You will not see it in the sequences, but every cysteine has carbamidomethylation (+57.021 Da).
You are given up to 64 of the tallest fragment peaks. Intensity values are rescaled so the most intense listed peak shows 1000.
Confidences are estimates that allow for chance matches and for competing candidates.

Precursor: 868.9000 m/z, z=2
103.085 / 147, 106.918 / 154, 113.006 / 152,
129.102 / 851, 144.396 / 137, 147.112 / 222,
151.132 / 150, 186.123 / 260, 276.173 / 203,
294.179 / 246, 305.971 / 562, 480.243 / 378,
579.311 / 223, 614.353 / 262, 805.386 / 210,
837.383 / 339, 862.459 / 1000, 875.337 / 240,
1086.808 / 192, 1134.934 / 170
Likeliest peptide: GKSDENEDPSVVGEFK
Probability: 0.90
Lower-ranked matches: none
Molecular formula: C73H113N19O30
Calculated mass: 1735.7901 Da
Error: -2.7 ppm
Matched intensity: 56%
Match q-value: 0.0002
Species: Homo sapiens
Neutral mass: 1735.785 Da
Interpreted peaks: 129.102 = y1-H2O+; 147.112 = y1+; 186.123 = b2+; 294.179 = y2+; 480.243 = y4+; 579.311 = y5+; 862.459 = y8+; 875.337 = b8+

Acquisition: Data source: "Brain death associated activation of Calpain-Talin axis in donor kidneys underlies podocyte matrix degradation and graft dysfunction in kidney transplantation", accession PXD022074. Sample species: Homo sapiens. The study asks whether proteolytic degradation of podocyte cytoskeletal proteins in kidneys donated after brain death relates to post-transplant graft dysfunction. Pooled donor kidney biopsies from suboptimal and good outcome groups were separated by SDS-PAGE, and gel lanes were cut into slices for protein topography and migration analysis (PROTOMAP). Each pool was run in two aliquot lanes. Recorded for this sample: run type: fraction series; material: kidney cortex biopsy, pooled; fraction: gel slice 05. The digest was prepared with trypsin. Note that the instrument was Q Exactive HF.